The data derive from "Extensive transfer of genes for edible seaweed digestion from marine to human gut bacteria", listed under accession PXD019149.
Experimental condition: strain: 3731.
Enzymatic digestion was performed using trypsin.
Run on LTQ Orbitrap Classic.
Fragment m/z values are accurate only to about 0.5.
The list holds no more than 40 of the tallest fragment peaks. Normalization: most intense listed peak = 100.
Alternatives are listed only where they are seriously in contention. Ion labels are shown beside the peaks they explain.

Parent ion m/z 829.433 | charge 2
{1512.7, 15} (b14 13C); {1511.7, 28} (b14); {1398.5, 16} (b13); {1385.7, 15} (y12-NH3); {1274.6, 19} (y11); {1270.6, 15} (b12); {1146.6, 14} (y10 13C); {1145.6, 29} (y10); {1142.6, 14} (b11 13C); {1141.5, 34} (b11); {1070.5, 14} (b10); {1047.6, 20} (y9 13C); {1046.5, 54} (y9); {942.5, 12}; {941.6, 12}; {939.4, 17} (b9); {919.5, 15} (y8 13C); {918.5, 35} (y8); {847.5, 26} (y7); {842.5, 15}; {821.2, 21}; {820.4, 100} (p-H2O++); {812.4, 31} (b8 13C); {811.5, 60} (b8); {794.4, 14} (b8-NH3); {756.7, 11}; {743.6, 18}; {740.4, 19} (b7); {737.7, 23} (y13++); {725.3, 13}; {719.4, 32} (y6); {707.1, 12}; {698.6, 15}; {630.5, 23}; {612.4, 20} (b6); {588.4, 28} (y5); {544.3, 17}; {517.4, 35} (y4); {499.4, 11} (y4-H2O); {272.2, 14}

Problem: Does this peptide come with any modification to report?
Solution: No.

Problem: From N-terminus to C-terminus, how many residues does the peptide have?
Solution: 15 residues in total.

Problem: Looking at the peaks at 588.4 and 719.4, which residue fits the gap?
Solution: It works out to 131.0, which fits methionine (M) (residue mass 131.0).

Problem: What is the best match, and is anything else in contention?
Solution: {"LAAQEVQAQMAEQLK": "99%"}

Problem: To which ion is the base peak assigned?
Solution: The signal at m/z 820.4 is annotated p-H2O++: the whole peptide after loss of water.

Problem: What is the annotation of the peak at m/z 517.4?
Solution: m/z 517.4 is identified as y4, representing the last 4 residues (EQLK), charge 1+.